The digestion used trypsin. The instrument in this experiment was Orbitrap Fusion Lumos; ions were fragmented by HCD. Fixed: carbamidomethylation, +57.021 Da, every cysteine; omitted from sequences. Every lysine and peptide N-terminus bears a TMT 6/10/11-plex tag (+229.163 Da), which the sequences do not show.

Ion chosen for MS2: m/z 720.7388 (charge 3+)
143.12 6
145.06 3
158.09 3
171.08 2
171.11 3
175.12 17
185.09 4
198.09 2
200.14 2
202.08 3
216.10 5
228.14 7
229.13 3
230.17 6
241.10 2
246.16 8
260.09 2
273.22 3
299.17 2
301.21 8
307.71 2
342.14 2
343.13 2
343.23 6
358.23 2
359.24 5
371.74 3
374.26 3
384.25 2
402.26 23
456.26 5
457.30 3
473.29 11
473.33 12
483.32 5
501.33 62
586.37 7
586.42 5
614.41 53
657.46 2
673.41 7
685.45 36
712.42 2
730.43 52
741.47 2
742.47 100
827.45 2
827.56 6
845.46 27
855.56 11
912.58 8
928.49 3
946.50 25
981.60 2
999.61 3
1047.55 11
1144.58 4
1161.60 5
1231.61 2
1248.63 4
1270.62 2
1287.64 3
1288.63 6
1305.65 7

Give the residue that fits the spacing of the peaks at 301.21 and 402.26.
The residue matching the gap of 101.05 is threonine (T), residue mass 101.05.

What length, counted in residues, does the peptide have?
20 residues in total.

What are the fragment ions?
b6: 742.47
b3: 501.33
b4: 614.41
y7: 730.43
b5: 685.45
y8: 845.46
y9: 946.50
b2: 402.26
y1: 175.12
a3: 473.33
b7: 855.56
y4: 473.29
y10: 1047.55
b8: 912.58
b1: 301.21
y2: 246.16
y5: 586.37
y13: 1305.65
y6: 673.41
internal IN: 228.14
a7: 827.56
cleaved tag: 230.17
y13-NH3: 1288.63
internal GI-CO: 143.12
y11: 1161.60
b3-H2O: 483.32
a4: 586.42
y3: 359.24
internal NT: 216.10
y4-NH3: 456.26
y11-NH3: 1144.58
y12: 1248.63
y2-NH3: 229.13
y13-H2O: 1287.64
a1: 273.22
internal GI: 171.11
b9: 999.61
y9-H2O: 928.49
y1-NH3: 158.09
internal SN: 202.08
a2: 374.26
internal GS: 145.06
y7-H2O: 712.42
internal IN-CO: 200.14
y12-NH3: 1231.61
internal NLA: 299.17
internal NT-H2O: 198.09
a5: 657.46
b9-H2O: 981.60
internal DGS: 260.09
y8-H2O: 827.45
b2-H2O: 384.25

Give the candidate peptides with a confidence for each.
ATVIAGIGSNTTDGSINLAR
Assignment confidence: firm, 99%
Close rivals: none close

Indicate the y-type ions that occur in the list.
y1, y2, y3, y4, y5, y6, y7, y8, y9, y10, y11, y12 and y13.

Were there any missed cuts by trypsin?
Count: 0.

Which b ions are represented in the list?
b1, b2, b3, b4, b5, b6, b7, b8 and b9.